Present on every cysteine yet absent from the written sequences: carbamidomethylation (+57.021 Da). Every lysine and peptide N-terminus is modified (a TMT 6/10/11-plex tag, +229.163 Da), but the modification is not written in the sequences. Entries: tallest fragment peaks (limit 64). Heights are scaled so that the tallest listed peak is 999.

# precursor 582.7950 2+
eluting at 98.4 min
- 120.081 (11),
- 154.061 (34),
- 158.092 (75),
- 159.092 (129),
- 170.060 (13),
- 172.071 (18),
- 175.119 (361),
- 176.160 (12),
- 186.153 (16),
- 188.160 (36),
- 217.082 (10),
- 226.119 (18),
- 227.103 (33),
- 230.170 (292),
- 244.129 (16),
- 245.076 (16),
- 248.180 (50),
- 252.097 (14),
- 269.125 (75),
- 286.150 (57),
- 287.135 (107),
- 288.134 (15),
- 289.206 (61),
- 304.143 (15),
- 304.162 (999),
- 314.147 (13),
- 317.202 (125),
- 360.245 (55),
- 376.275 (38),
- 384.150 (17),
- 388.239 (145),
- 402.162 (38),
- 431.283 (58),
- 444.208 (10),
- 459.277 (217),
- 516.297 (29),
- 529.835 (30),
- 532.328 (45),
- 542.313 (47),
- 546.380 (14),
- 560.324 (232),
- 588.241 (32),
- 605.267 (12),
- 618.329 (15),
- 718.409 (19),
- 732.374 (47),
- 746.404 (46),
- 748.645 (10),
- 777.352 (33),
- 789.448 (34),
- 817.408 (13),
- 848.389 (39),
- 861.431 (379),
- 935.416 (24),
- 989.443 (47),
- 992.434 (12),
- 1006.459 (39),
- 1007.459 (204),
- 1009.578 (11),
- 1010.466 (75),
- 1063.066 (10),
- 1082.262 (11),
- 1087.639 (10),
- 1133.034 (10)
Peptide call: SAATWDER, 99%
Formula: C47[13C]4H78N13[15N]O17 | Monoisotopic mass: 1163.5774 Da | Cleavages seen: 7 of 7 | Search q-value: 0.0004 | Stretches of unproven order: none
Assignments:
- 120.081 (11) ?,
- 154.061 (34) ?,
- 158.092 (75) y1-NH3,
- 159.092 (129) immonium W,
- 170.060 (13) ?,
- 172.071 (18) ?,
- 175.119 (361) y1,
- 176.160 (12) ?,
- 186.153 (16) ?,
- 188.160 (36) ?,
- 217.082 (10) int(DE-CO),
- 226.119 (18) int(AAT-H2O),
- 227.103 (33) ?,
- 230.170 (292) intact tag,
- 244.129 (16) int(AAT),
- 245.076 (16) int(DE),
- 248.180 (50) ?,
- 252.097 (14) ?,
- 269.125 (75) ?,
- 286.150 (57) y2-H2O,
- 287.135 (107) y2-NH3,
- 288.134 (15) int(TW),
- 289.206 (61) a1,
- 304.143 (15) ?,
- 304.162 (999) y2,
- 314.147 (13) ?,
- 317.202 (125) b1,
- 360.245 (55) a2,
- 376.275 (38) ?,
- 384.150 (17) ?,
- 388.239 (145) b2,
- 402.162 (38) y3-NH3,
- 431.283 (58) a3,
- 444.208 (10) ?,
- 459.277 (217) b3,
- 516.297 (29) ?,
- 529.835 (30) ?,
- 532.328 (45) a4,
- 542.313 (47) b4-H2O,
- 546.380 (14) ?,
- 560.324 (232) b4,
- 588.241 (32) y4-NH3,
- 605.267 (12) y4,
- 618.329 (15) ?,
- 718.409 (19) a5,
- 732.374 (47) ?,
- 746.404 (46) b5,
- 748.645 (10) ?,
- 777.352 (33) y6,
- 789.448 (34) ?,
- 817.408 (13) ?,
- 848.389 (39) y7,
- 861.431 (379) b6,
- 935.416 (24) ?,
- 989.443 (47) ?,
- 992.434 (12) ?,
- 1006.459 (39) ?,
- 1007.459 (204) ?,
- 1009.578 (11) ?,
- 1010.466 (75) ?,
- 1063.066 (10) ?,
- 1082.262 (11) ?,
- 1087.639 (10) ?,
- 1133.034 (10) ?

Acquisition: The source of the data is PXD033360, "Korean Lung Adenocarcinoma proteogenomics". Species: Homo sapiens. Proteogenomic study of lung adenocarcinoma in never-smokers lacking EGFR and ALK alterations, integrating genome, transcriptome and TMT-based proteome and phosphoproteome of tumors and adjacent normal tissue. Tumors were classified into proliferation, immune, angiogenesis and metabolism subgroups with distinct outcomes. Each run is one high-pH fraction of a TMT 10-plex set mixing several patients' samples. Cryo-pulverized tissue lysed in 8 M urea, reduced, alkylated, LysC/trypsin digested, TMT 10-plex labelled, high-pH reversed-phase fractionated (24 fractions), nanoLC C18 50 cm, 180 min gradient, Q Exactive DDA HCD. Experimental condition: material: lung tissue; clinical group: never-smoker lung adenocarcinoma without EGFR or ALK alteration; extract: tryptic peptides, high-pH reversed-phase fraction, global proteome; fraction: 20. The sample was digested using trypsin. For these measurements the instrument was Q Exactive and fragmentation was done by HCD.